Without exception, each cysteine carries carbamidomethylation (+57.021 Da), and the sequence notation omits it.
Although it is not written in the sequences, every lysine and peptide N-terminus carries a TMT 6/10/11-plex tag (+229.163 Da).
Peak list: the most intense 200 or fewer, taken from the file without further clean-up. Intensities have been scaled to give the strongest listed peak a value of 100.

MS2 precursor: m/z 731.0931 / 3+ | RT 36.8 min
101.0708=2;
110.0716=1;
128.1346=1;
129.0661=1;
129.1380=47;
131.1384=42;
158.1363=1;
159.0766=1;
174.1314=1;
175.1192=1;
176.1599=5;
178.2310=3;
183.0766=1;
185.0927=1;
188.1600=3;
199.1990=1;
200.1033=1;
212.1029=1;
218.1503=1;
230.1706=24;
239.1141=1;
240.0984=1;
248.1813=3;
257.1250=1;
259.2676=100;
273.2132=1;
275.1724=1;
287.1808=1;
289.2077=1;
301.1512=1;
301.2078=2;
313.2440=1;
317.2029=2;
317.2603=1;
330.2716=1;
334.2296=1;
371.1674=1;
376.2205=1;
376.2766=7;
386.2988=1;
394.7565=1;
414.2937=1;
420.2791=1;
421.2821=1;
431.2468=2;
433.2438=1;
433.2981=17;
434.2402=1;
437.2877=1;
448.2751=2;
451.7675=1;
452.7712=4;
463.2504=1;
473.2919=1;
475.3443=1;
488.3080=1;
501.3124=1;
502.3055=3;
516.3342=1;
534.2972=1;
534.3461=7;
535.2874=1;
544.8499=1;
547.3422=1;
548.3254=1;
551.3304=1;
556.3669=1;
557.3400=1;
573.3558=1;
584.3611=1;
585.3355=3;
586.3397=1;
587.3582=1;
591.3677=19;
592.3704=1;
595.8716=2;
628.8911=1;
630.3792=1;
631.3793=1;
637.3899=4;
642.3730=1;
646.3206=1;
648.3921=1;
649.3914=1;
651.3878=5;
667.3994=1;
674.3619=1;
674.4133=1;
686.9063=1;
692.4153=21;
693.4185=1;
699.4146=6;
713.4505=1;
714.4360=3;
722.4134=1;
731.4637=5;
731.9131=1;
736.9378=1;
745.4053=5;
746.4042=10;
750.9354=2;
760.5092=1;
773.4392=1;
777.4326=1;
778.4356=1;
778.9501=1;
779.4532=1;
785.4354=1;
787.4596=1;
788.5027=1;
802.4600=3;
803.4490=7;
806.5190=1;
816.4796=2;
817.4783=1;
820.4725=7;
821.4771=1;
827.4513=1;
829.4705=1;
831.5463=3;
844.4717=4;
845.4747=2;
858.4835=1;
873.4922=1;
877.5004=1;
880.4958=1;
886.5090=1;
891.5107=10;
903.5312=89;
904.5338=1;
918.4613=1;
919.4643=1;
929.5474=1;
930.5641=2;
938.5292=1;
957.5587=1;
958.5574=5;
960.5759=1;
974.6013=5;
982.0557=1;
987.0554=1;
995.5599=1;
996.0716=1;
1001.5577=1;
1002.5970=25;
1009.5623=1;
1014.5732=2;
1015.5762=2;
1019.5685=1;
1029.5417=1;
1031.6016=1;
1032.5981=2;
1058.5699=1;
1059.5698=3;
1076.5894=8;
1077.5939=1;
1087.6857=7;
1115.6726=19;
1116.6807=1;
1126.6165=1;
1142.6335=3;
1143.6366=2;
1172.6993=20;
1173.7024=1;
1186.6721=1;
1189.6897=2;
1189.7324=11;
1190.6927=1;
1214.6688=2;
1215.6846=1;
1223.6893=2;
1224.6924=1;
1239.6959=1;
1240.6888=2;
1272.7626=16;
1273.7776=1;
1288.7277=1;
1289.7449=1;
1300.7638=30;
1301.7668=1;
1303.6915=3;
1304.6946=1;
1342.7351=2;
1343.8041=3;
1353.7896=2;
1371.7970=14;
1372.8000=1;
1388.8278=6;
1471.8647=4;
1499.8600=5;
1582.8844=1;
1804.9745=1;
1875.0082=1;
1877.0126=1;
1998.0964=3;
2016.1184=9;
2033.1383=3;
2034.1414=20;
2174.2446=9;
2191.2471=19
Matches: {"SNKDVIGQAQTGTGK": "secure, 99%"}
Molecular formula: C85[13C]12H166N23[15N]3O30; Theoretical neutral mass: 2190.2577 Da; Explained intensity: 54%; Backbone bonds with an ion: 14 of 14; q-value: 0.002; Organism: Bacillus subtilis
Peaks accounted for:
| m/z | ion |
|---|---|
| 101.0708 | immonium Q |
| 128.1346 | reporter ion |
| 129.1380 | reporter ion |
| 131.1384 | reporter ion |
| 159.0766 | internal TG |
| 200.1033 | internal QA |
| 230.1706 | whole tag |
| 257.1250 | internal GQA |
| 287.1808 | y4-H2O(2+) |
| 289.2077 | a1 |
| 301.1512 | internal AQT |
| 317.2029 | b1 |
| 376.2766 | y1 |
| 394.7565 | b3(2+) |
| 431.2468 | b2 |
| 433.2981 | y2 |
| 473.2919 | internal KD |
| 516.3342 | y3-H2O |
| 534.3461 | y3 |
| 573.3558 | y4-H2O |
| 591.3677 | y4 |
| 592.3704 | y4 M+1 |
| 642.3730 | b8-NH3(2+) |
| 692.4153 | y5 |
| 693.4185 | y5 M+1 |
| 760.5092 | a3 |
| 788.5027 | b3 |
| 802.4600 | y6-H2O |
| 803.4490 | y6-NH3 |
| 820.4725 | y6 |
| 821.4771 | y6 M+1 |
| 829.4705 | b12(2+) |
| 873.4922 | y7-H2O |
| 886.5090 | b4-NH3 |
| 891.5107 | y7 |
| 903.5312 | b4 |
| 904.5338 | b4 M+1 |
| 974.6013 | a5 |
| 1001.5577 | y8-H2O |
| 1002.5970 | b5 |
| 1019.5685 | y8 |
| 1059.5698 | y9-NH3 |
| 1076.5894 | y9 |
| 1077.5939 | y9 M+1 |
| 1172.6993 | b7 |
| 1173.7024 | b7 M+1 |
| 1272.7626 | a8 |
| 1300.7638 | b8 |
| 1301.7668 | b8 M+1 |
| 1343.8041 | a9 |
| 1353.7896 | b9-H2O |
| 1371.7970 | b9 |
| 1372.8000 | b9 M+1 |
| 1471.8647 | a10 |
| 1499.8600 | b10 |
| 1582.8844 | b11-H2O |

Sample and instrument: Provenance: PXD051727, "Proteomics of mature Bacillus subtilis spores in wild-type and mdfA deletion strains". Sample source (organism): Bacillus subtilis PY79. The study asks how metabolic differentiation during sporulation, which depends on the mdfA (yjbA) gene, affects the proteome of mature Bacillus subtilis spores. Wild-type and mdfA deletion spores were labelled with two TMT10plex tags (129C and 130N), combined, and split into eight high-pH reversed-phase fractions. The peptides result from digestion with trypsin. Data acquired on Orbitrap Fusion.